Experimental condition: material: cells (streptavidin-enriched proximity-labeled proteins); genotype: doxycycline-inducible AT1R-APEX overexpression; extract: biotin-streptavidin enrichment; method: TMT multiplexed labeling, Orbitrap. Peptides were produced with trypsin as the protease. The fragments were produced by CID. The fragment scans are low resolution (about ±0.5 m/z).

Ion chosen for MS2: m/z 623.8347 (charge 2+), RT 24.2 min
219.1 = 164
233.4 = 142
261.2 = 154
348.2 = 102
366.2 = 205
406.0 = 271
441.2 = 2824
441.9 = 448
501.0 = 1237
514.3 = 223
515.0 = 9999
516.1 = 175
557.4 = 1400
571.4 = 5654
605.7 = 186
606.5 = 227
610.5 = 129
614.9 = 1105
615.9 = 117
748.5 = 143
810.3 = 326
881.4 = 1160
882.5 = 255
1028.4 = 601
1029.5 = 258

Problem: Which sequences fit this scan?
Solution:
1) [TMT6plex]-HSQDLAFLS (high)

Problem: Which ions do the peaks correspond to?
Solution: 219.1 is y2; 366.2 is y3; 406.0 is b5^2; 441.2 is b6^2; 515.0 is b7^2; 571.4 is b8^2; 614.9 is prec-H2O^2; 810.3 is b5; 881.4 is b6; 882.5 is b6 isotope; 1028.4 is b7; 1029.5 is b7 isotope

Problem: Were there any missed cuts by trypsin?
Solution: None.

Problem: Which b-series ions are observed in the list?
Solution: b5, b6, b7 and b8.

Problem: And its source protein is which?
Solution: Fatty acid synthase (FASN, P49327), residues 444 to 452.

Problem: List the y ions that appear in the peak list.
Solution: y2 and y3.